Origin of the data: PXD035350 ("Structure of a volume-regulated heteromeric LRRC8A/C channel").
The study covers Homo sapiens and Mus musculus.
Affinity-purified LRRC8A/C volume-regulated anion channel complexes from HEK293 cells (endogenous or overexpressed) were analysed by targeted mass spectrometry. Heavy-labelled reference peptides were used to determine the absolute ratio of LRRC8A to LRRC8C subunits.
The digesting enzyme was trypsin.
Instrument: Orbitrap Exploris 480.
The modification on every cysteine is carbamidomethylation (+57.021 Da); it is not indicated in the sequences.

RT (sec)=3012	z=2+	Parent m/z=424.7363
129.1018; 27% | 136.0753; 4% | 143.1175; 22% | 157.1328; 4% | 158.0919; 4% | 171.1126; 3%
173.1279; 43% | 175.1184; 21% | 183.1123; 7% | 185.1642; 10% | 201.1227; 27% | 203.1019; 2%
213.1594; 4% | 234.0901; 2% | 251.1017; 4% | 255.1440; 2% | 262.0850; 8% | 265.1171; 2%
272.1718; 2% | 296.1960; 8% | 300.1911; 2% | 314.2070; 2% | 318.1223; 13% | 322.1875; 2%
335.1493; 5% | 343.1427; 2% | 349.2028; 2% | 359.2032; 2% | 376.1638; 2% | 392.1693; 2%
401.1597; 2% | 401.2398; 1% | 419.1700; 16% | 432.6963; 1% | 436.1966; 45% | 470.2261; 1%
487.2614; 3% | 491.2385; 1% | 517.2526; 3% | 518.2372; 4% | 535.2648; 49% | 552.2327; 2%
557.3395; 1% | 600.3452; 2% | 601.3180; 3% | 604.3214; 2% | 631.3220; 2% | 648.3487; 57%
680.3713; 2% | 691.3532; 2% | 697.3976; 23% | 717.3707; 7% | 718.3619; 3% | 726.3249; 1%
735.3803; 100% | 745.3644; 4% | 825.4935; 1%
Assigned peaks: y1 at 175.1184, y2 at 335.1493, y4 at 535.2648, y5 at 648.3487, y6 at 735.3803, b2 at 201.1227, b3 at 314.2070, y1-17 at 158.0919, y2-17 at 318.1223, y4-18 at 517.2526, y4-17 at 518.2372, y5-17 at 631.3220, y6-18 at 717.3707, b2-18 at 183.1123, b3-18 at 296.1960, a2 at 173.1279, internal SLLS at 401.2398
Suggested sequence: LSLLSCR - 95%
Formula: C35H65N11O11S
Theoretical neutral mass: 847.4586 Da
Precursor mass error: -0.6 ppm
Matched intensity: 62%
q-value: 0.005
From protein: Calpain-9 (Capn9, Q9D805)
Protein positions: 561-567
Precursor neutral mass: 847.458 Da
Stretches of unproven order: L4-S5